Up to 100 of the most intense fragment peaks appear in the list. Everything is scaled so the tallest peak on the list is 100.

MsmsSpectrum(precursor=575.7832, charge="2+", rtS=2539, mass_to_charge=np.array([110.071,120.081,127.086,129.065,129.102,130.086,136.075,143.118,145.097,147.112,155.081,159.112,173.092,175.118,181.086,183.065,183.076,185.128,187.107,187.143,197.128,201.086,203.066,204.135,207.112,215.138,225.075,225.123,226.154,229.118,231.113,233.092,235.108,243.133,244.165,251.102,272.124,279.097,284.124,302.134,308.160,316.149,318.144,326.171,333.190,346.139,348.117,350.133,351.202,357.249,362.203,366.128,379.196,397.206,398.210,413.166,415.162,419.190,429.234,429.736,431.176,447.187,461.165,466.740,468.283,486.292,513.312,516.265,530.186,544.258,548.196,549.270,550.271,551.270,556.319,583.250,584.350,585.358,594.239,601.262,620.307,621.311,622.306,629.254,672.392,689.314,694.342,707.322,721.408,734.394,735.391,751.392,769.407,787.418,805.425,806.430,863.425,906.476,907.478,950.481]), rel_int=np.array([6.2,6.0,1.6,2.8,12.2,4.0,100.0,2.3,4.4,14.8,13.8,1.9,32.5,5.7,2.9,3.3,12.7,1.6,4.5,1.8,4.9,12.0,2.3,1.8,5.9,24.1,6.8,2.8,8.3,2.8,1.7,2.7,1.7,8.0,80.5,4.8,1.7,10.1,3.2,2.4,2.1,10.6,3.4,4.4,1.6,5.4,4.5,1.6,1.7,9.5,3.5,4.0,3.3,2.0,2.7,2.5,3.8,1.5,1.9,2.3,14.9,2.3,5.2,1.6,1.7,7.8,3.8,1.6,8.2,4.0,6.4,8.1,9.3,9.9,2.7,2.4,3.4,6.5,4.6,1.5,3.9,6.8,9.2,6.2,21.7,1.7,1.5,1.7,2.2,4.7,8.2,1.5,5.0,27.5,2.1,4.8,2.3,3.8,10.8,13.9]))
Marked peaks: 147.11 y1, 244.17 y2, 357.25 y3, 486.29 y4, 585.36 y5, 672.39 y6, 787.42 y7, 950.48 y8, 201.09 b2, 129.10 y1-H2O, 130.09 y1-NH3, 226.15 y2-H2O, 468.28 y4-H2O, 769.41 y7-H2O, 466.74 y8-H2O++, 183.08 b2-H2O, 346.14 b3-H2O, 461.17 b4-H2O, 548.20 b5-H2O, 173.09 a2, 159.11 SV-CO internal, 187.11 SV internal, 203.07 DS internal, 207.11 AY-CO internal, 215.14 EI-CO internal, 225.12 EI-H2O internal, 229.12 VE internal, 235.11 AY internal, 243.13 EI internal, 251.10 YD-CO internal, 279.10 YD internal, 284.12 DSV-H2O internal, 302.13 DSV internal, 316.15 SVE internal, 348.12 YDS-H2O internal, 350.13 AYD internal, 366.13 YDS internal, 429.23 SVEI internal, 431.18 DSVE internal, 136.08 Y immonium
Leading candidate: EAYDSVEIPK (0.99)
Modified residues: none
Molecular formula: C51H79N11O19
Calculated monoisotopic mass: 1149.5554 Da
Share of listed intensity explained: 68%
Bonds covered: 8 of 9
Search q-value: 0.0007

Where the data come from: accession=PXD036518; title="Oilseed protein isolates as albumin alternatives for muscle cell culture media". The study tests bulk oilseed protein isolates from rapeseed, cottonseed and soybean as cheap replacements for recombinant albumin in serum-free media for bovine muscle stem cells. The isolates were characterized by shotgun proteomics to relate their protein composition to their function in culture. Sample conditions: organism: Brassica napus; material: rapeseed protein isolate; extract: alkaline extraction, acid precipitation, soluble at pH 7.2, ultrafiltration 3 kDa. Proteins were cut into peptides with trypsin. Setup: Orbitrap Exploris 480, HCD.